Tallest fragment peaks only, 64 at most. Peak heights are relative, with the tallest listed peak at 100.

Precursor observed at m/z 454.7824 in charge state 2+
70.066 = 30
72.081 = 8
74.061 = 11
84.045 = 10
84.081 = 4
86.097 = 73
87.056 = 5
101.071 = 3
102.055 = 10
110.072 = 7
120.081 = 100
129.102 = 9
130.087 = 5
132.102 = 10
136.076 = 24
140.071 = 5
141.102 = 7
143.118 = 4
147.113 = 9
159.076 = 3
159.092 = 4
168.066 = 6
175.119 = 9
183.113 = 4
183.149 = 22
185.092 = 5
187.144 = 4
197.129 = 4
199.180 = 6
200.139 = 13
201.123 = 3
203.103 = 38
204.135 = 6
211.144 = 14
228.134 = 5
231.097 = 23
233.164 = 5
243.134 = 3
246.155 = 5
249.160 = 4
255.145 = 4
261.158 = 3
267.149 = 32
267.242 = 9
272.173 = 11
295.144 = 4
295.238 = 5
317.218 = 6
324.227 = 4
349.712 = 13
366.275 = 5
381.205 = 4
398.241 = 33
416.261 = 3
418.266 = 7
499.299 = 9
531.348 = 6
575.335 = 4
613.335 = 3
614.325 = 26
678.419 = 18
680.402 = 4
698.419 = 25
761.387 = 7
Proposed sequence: LPPLIEAR - highly likely, 90%
PTMs: none; Chemical formula: C42H73N11O11; Monoisotopic mass: 907.5491 Da; Precursor error: +1.3 ppm; Share of listed intensity explained: 33%; Backbone bonds with an ion: 4 of 7; Protein: Tetratricopeptide repeat protein 1 (PSYICH_LOCUS5123, A0A9P0CQR3); Organism: Psylliodes chrysocephalus; Precursor neutral mass: 907.550 Da; Residues the ladder does not order: P3-E6
Ions assigned:
70.066 = 30 <P immonium>
72.081 = 8 <?>
74.061 = 11 <?>
84.045 = 10 <E-H2O immonium>
84.081 = 4 <?>
86.097 = 73 <L/I immonium>
87.056 = 5 <?>
101.071 = 3 <?>
102.055 = 10 <E immonium>
110.072 = 7 <?>
120.081 = 100 <?>
129.102 = 9 <?>
130.087 = 5 <?>
132.102 = 10 <?>
136.076 = 24 <?>
140.071 = 5 <?>
141.102 = 7 <?>
143.118 = 4 <?>
147.113 = 9 <?>
159.076 = 3 <?>
159.092 = 4 <?>
168.066 = 6 <?>
175.119 = 9 <y(1)>
183.113 = 4 <?>
183.149 = 22 <a(2)>
185.092 = 5 <?>
187.144 = 4 <?>
197.129 = 4 <?>
199.180 = 6 <?>
200.139 = 13 <?>
201.123 = 3 <?>
203.103 = 38 <?>
204.135 = 6 <?>
211.144 = 14 <b(2)>
228.134 = 5 <?>
231.097 = 23 <?>
233.164 = 5 <?>
243.134 = 3 <?>
246.155 = 5 <y(2)>
249.160 = 4 <?>
255.145 = 4 <?>
261.158 = 3 <?>
267.149 = 32 <?>
267.242 = 9 <?>
272.173 = 11 <?>
295.144 = 4 <?>
295.238 = 5 <?>
317.218 = 6 <?>
324.227 = 4 <internal PLI>
349.712 = 13 <y(6)(2+)>
366.275 = 5 <?>
381.205 = 4 <?>
398.241 = 33 <y(7)(2+)>
416.261 = 3 <?>
418.266 = 7 <?>
499.299 = 9 <?>
531.348 = 6 <?>
575.335 = 4 <?>
613.335 = 3 <?>
614.325 = 26 <?>
678.419 = 18 <?>
680.402 = 4 <y(6)-H2O>
698.419 = 25 <y(6)>
761.387 = 7 <?>

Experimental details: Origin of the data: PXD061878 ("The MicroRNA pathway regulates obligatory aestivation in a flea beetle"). Taxon: Psylliodes chrysocephalus. Experimental condition: material: whole body, adult females (pool of 4). Proteolysis: trypsin. The measurements used Q Exactive as the mass spectrometer and HCD for fragmentation.